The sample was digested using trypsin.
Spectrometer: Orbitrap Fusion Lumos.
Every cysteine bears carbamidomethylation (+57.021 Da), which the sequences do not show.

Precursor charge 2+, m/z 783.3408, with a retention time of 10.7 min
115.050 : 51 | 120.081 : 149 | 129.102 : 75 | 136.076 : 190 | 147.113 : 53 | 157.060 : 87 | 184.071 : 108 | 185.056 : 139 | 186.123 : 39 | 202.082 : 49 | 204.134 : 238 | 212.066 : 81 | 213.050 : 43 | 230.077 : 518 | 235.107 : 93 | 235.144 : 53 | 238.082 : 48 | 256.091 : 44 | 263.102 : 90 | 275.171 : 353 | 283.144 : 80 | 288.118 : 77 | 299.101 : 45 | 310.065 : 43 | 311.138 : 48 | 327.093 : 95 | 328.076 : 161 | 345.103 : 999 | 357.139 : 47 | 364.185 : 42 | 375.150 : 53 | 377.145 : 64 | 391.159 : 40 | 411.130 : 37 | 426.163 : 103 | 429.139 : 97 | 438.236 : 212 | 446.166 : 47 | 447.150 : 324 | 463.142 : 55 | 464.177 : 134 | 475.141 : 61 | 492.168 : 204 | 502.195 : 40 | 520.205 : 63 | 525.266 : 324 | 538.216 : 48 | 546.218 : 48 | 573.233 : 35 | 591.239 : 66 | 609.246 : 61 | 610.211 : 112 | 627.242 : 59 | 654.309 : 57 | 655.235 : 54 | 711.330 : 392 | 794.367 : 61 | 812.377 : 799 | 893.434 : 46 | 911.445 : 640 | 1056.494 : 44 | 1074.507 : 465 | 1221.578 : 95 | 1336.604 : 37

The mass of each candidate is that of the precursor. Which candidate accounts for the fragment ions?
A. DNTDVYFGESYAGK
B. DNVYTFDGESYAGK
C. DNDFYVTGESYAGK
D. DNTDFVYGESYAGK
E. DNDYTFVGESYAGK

It's C: DNDFYVTGESYAGK.

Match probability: 99%
Annotated peaks:
345.103 → b3
812.377 → y8
911.445 → y9
230.077 → b2
1074.507 → y10
711.330 → y7
275.171 → y3
525.266 → y5
204.134 → y2
438.236 → y4
492.168 → b4
136.076 → imm(Y)
328.076 → b3-NH3
120.081 → imm(F)
464.177 → a4
426.163 → int(DFY)
1221.578 → y11
327.093 → b3-H2O
235.107 → int(YA)
263.102 → int(DF)
212.066 → b2-H2O
283.144 → int(FY-CO)
288.118 → int(TGE)
129.102 → y1-H2O
377.145 → int(NDF)
794.367 → y8-H2O
475.141 → b4-NH3
627.242 → a5
654.309 → y6
655.235 → b5
147.113 → y1
375.150 → int(TGES)
202.082 → a2
311.138 → int(FY)
893.434 → y9-H2O
1056.494 → y10-H2O
213.050 → b2-NH3
364.185 → int(YVT)
186.123 → y2-H2O
1336.604 → y12